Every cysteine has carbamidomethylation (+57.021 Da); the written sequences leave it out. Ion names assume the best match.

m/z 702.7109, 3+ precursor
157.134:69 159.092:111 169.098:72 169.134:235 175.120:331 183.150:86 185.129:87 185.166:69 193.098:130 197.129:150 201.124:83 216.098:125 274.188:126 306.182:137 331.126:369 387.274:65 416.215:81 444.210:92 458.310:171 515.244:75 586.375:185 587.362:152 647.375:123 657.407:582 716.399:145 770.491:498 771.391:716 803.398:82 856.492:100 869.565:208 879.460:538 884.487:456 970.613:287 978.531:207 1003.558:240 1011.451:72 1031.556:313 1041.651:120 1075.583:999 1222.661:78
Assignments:
- y9+, 1075.583
- y7+, 879.460
- b8+, 884.487
- y1+, 175.120
- b9+, 1031.556
- a9+, 1003.558
- int. PV-CO, 169.134
- y8+, 978.531
- y4+, 458.310
- int. PV, 197.129
- y6+, 716.399
- y2+, 274.188
- a8+, 856.492
- int. LA, 185.129
- y10+, 1222.661
- int. LA-CO, 157.134
Potential peptides: {"VRGDTIEIFPVYEELAVR": "almost certain"}
PTMs: none; Matched intensity: 48%; Backbone bonds with an ion: 8 of 17; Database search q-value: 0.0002; Taxon: Streptomyces rimosus; Precursor neutral mass: 2105.111 Da; Order taken from the database: V1-I8, L15-A16

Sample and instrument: The sample analysed here came from Streptomyces rimosus subsp. rimosus. Experimental condition: material: cells. enzyme=trypsin. Mass spectrometer: Q Exactive HF. Where isotope peaks gave a fragment's charge, it was converted to its singly charged m/z.